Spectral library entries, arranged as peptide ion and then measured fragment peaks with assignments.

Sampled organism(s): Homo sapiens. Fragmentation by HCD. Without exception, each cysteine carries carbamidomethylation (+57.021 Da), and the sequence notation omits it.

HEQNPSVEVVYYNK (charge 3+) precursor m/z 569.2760
120.081 2612
129.102 2278 "y1-H2O"
133.043 1078
133.127 1270
136.075 9258 "imm. Y"
141.066 2330
147.112 1973 "y1"
151.138 1249
159.076 3374
167.081 1835
171.076 1332
173.128 2196
186.123 1131
187.071 2239
187.090 3389
199.071 1990
201.123 3022 "int(VE-CO)"
215.084 1164
215.138 978
216.098 1946
226.118 1232
229.118 2041 "int(VE)"
235.108 2429
235.142 1671 "int(VY-CO)"
244.093 1633
244.129 1365 "y2-NH3"
261.155 3870 "y2"
263.102 1486
263.139 1199 "int(VY)"
267.108 1771 "b2"
284.088 1250
302.097 1952
324.640 988
328.186 1511 "int(VEV)"
329.632 3015
333.154 1470
338.145 6357 "b6-H2O++"
347.150 1167 "b6++"
363.217 1180
377.155 1069 "b3-H2O"
387.680 1011 "b7-H2O++"
395.167 1307 "b3"
424.220 4136 "y3"
472.260 1381
509.209 10000 "b4"
587.280 5112 "y4"
656.344 1075
661.360 1127
675.283 4778 "b6-H2O"
678.396 2269
679.390 1813
686.351 4392 "y5"
693.289 2239 "b6"
731.386 4929
736.400 1176
779.365 1497
785.420 2388 "y6"
792.364 2008 "b7"
865.418 1360
887.459 1147
914.458 2703 "y7"
921.400 3496 "b8"
923.457 1738
1013.526 1475 "y8"
Est. probability: 99%

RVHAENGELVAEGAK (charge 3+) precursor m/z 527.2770
110.071 548 "imm. H"
129.102 2107 "y1-H2O"
130.086 558 "y1-NH3"
147.112 1639 "y1"
183.123 1263
197.121 1949 "b3++"
201.086 616 "int(AE)"
218.149 555 "y2"
225.109 1663
232.638 1636 "b4++"
255.017 602
256.175 1302 "b2"
258.108 641 "int(AEG)"
269.098 1261
273.028 1885
275.169 4150 "y3"
281.097 584
283.023 595
283.162 1752
284.007 1941
297.160 4709 "b5++"
306.988 1888
308.987 1639
311.108 632
311.143 1318
325.123 1968
325.156 782
340.182 554
345.668 723 "b6-NH3++"
354.181 4263 "b6++"
373.686 597 "b7-H2O++"
382.692 5884 "b7++"
386.200 546 "y4-H2O"
393.234 6392 "b3"
404.211 2230 "y4"
424.700 1771
433.215 3464
438.210 1107 "b8-H2O++"
438.700 3694 "b8-NH3++"
447.213 9395 "b8++"
454.971 1790
455.966 594
464.207 1549
464.270 2191 "b4"
468.972 765
475.250 10000 "y5"
495.245 2759 "b9-NH3++"
496.994 4529
503.755 4426 "b9++"
521.268 556 "p-H2O+++"
521.603 3750 "p-NH3+++"
539.008 563
553.289 646 "b10++"
574.318 9961 "y6"
593.312 2002 "b5"
687.402 8296 "y7"
707.349 718 "b6"
764.374 1765 "b7"
816.441 1663 "y8"
873.463 3235 "y9"
876.393 1749 "b8-NH3"
893.420 5659 "b8"
987.512 1465 "y10"
1006.503 1403 "b9"
Est. probability: 99%

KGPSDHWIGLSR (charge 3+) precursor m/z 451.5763
110.072 714 "imm. H"
120.081 620
129.103 2908
130.066 238
136.076 482
141.102 679
147.113 228
159.092 5424 "imm. W"
169.097 838 "b2-NH3"
175.119 648 "y1"
185.165 482
199.181 569
201.124 202 "int(LS)"
231.116 326
249.124 643
262.153 241 "y2"
272.176 844 "int(WI-CO)"
297.654 425
300.171 222 "int(WI)"
303.139 227 "b6-NH3++"
311.652 882 "b6++"
312.678 4309
357.702 701 "y6-NH3++"
366.215 797 "y6++"
375.236 597 "y3"
382.185 206
389.870 233 "y10+++"
390.695 1045
394.562 223
396.179 1058 "b7-NH3++"
404.692 3811 "b7++"
426.911 1044
432.258 10000 "y4"
434.745 1107 "y7++"
438.725 440
439.898 752
440.735 948
445.573 1587 "p-H2O+++"
445.900 5436 "p-NH3+++"
458.274 444
461.233 1463 "b8++"
485.236 808 "b5"
494.200 398
527.295 1413
535.773 227 "y9++"
545.343 6516 "y5"
552.330 217
553.811 216
575.295 237 "y10-H2O++"
584.300 2100 "y10++"
591.338 3957
603.805 814 "y11-H2O++"
604.299 910 "y11-NH3++"
605.273 1011 "b6-NH3"
612.812 8132 "y11++"
622.296 5487 "b6"
624.357 991
641.356 200
673.363 503
674.364 766
680.276 228
731.423 2043 "y6"
792.400 460
808.371 797 "b7"
Est. probability: 99%

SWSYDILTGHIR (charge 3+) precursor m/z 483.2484
115.050 1965
130.065 1791
132.080 3357
136.075 1053 "imm. Y"
159.091 1142 "imm. W"
169.075 261
170.059 400
175.119 1171 "y1"
178.086 232
183.091 438
187.086 4487
195.087 217 "int(GH)"
199.180 389
201.102 307
201.123 1320 "int(DI-CO)"
205.097 217
213.134 220 "y3++"
223.107 6431 "int(SY-CO)"
228.032 261
229.096 410
229.118 605 "int(DI)"
241.644 328 "y4++"
244.092 262
246.123 8853 "a2"
250.987 253
251.102 2258 "int(SY)"
256.107 270 "b2-H2O"
257.091 226
274.118 4001 "b2"
279.096 943 "int(YD)"
288.202 684 "y2"
292.168 540 "y5++"
348.117 474 "int(SYD-H2O)"
348.710 753 "y6++"
361.149 260 "b3"
366.128 7095 "int(SYD)"
392.181 395 "int(YDI)"
405.252 729 "y7++"
409.218 336 "int(LTGH)"
425.261 625 "y3"
434.190 206
448.561 213
451.218 934
453.758 198 "y8-H2O++"
461.201 270
462.766 1089 "y8++"
465.256 220 "y4-NH3"
479.211 1204 "int(SYDI)"
506.197 226 "b4-H2O"
535.179 210
544.298 649 "y9++"
565.315 216 "y5-H2O"
566.305 424 "y5-NH3"
574.285 199
578.806 492 "y10-H2O++"
583.329 10000 "y5"
587.813 1843 "y10++"
592.294 266
678.398 507 "y6-H2O"
679.393 474 "y6-NH3"
696.413 9131 "y6"
809.496 2888 "y7"
906.510 354 "y8-H2O"
924.523 5537 "y8"
Est. probability: 99%

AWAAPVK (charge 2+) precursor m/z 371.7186
129.056 242
129.104 592 "y1-H2O"
130.067 509
130.088 493 "y1-NH3"
132.082 2227
147.114 1548 "y1"
147.124 114
158.085 187
159.093 1003 "imm. W"
169.077 142
169.098 152 "int(AP)"
169.135 1724 "int(PV-CO)"
169.147 125
170.061 754
175.121 127
185.108 212
187.088 4478
197.130 1123 "int(PV)"
213.104 141
230.130 4026 "a2"
240.136 1033 "int(AAP)"
241.099 136
246.183 578 "y2"
258.125 2478 "b2"
267.001 442
268.979 755
285.011 10000
299.063 508
303.020 160
311.210 197
325.224 113 "y3-H2O"
327.688 973 "y6-NH3++"
329.162 376 "b3"
329.197 452
336.198 129 "y6++"
339.206 239 "int(AAPV)"
340.041 118
343.236 6191 "y3"
355.028 207
355.072 6313
406.774 118
414.274 1432 "y4"
485.311 6367 "y5"
541.315 755
585.785 120
671.392 567 "y6"
Est. probability: 99%